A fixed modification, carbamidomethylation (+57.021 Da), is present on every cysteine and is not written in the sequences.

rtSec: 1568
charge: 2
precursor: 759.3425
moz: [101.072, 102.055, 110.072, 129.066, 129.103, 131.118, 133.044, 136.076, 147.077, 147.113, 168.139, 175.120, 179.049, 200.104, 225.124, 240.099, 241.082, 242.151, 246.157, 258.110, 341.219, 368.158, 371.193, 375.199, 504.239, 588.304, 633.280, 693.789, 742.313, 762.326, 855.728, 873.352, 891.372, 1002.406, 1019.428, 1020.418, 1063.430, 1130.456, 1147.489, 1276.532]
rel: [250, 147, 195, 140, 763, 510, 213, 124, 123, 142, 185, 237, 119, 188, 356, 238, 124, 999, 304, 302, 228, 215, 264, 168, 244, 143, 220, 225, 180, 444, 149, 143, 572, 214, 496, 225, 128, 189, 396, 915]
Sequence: LQEQQEEEEEAR, secure, 99%
Theoretical neutral mass: 1516.6641 Da
Explained intensity: 64%
Bonds covered: 10 of 11
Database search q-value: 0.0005
Protein match: Myosin-10 (MYH10, P35580)
Protein positions: 1348-1359
Taxon: Homo sapiens
Termini: one end was not made by the enzyme
Labelled peaks: immonium Q 101.072, immonium E 102.055, y1 175.120, b2-NH3 225.124, int. QE-H2O 240.099, b2 242.151, y2 246.157, int. QE 258.110, b3 371.193, y3 375.199, y4 504.239, y5 633.280, y11-H2O(2+) 693.789, y6 762.326, y7-H2O 873.352, y7 891.372, y8-NH3 1002.406, y8 1019.428, y9-NH3 1130.456, y9 1147.489, y10 1276.532

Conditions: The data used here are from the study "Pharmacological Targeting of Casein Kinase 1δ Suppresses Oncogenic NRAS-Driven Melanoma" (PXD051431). The sample under study is from Homo sapiens. Sample details: strain: SK-MEL-103; material: cells; treatment: bait: FLAG-S-NRAS Q61R; extract: tandem affinity purification (anti-FLAG then S-protein). The enzyme used for digestion was trypsin. The instrument was Q Exactive, and the fragmentation method was HCD.